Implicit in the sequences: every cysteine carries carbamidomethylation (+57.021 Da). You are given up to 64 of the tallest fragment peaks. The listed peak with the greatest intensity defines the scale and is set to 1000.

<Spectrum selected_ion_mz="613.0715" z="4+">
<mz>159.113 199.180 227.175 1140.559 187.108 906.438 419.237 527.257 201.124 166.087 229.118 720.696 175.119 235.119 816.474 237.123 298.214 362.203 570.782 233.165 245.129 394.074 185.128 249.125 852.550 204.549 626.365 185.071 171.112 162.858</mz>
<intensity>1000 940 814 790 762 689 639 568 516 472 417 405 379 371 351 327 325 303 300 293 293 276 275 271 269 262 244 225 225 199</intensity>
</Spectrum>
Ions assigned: 175.119 -> y1+ | 906.438 -> y8+ | 1140.559 -> y10+ | 570.782 -> y10++ | 201.124 -> b2+
Leading candidate: SLIGSPGRTFPPVHPLDVM[Oxidation]ADAR (60%)
Precursor neutral mass: 2448.257 Da

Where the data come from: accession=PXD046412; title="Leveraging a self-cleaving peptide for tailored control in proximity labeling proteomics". The origin of the sample is Homo sapiens. The study tests a T2A self-cleaving peptide and a non-cleavable mutant as matched controls for TurboID proximity labeling, so that the protein of interest is present in both experimental and control setups. It is applied to find interactors of the glucocorticoid receptor and the SARS-CoV-2 nucleocapsid and NSP7 proteins in doxycycline-inducible human cells. Experimental condition: material: cells; extract: streptavidin pull-down of biotinylated proteins. Protease: trypsin. The experiment used Q Exactive HF as its mass spectrometer. Charge deconvolution was applied to those fragments whose charge was readable.